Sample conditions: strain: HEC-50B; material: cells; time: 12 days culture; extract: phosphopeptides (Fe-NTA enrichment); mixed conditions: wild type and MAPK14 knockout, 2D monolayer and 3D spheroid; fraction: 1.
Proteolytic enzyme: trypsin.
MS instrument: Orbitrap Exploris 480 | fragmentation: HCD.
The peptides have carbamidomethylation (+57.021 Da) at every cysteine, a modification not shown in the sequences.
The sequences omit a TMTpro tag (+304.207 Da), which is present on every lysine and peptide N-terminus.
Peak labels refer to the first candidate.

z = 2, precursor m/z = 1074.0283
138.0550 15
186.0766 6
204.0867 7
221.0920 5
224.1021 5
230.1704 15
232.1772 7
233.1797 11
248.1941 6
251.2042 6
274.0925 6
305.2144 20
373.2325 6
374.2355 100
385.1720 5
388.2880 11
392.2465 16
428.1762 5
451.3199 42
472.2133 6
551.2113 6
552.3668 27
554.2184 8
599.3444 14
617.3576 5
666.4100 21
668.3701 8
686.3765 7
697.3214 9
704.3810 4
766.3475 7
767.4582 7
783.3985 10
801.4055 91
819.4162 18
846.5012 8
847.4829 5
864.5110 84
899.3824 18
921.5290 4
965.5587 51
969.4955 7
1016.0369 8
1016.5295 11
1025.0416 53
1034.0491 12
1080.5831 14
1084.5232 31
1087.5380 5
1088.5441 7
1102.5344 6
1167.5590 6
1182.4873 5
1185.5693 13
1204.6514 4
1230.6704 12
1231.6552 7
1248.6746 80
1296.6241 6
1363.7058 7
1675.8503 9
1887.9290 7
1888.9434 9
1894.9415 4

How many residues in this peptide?
14 residues long.

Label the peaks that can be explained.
{"y1": 451.3199, "y2": 552.3668, "y3": 666.4100, "y4": 767.4582, "y5": 864.5110, "y6": 965.5587, "y7": 1080.5831, "y9": 1248.6746, "y10": 1363.7058, "y13": 1675.8503, "b1": 472.2133, "b3": 697.3214, "b5": 899.3824, "y5-H2O": 846.5012, "y5-NH3": 847.4829, "y9-H2O": 1230.6704, "y9-NH3": 1231.6552, "b3-H3PO4": 599.3444, "b4-H3PO4": 686.3765, "b4-H2O": 766.3475, "b5-H3PO4": 801.4055, "b7-H3PO4": 969.4955, "b8-H3PO4": 1084.5232, "b9-H3PO4": 1185.5693, "precursor-H3PO4 2+": 1025.0416, "internal PADT": 385.1720, "internal PQSD": 428.1762, "intact tag": 305.2144}

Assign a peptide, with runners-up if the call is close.
S[+79.9663]PQSDPADTPTNTK, 99%

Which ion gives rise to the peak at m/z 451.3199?
The ion observed at m/z 451.3199 is y1. It represents the last residue (K), charge 1+.

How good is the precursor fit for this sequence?
Calc. m/z 1074.0293, error -0.9 ppm.

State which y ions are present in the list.
y1, y2, y3, y4, y5, y6, y7, y9, y10 and y13.

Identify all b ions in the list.
b1, b3 and b5.